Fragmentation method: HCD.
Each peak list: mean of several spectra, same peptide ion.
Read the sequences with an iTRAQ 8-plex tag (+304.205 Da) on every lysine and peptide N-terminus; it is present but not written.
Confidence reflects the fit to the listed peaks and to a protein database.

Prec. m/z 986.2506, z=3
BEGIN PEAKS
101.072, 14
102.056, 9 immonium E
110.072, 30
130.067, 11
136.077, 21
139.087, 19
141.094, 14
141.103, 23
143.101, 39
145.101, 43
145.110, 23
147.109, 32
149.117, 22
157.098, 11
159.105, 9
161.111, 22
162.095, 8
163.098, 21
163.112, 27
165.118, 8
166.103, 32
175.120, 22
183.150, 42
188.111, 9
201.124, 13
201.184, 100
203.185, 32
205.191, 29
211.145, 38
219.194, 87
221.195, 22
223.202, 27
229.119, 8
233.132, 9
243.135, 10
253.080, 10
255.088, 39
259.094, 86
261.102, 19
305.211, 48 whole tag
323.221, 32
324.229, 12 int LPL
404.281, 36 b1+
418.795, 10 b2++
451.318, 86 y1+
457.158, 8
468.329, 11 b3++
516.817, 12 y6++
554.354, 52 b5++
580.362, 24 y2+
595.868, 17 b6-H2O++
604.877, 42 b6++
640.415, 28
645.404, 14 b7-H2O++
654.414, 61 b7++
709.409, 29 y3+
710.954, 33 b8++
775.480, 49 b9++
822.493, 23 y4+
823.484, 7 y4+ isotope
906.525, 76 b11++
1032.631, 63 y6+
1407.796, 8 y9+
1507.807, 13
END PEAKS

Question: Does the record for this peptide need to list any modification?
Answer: None to report.

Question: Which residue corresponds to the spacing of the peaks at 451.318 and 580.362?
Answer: Subtraction gives 129.044, which matches the residue mass of glutamate (E) (129.043).

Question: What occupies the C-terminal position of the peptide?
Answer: K (lysine).

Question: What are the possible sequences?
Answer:
1. VKVGDTVIEFDLPLLEEK [99%]

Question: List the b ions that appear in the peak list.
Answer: b1, b2, b3, b5, b6, b7, b8, b9 and b11.

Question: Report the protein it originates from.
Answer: PTS system glucose-specific EIIA component (crr, P69783), residues 114 to 131.

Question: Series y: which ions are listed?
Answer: y1, y2, y3, y4, y6 and y9.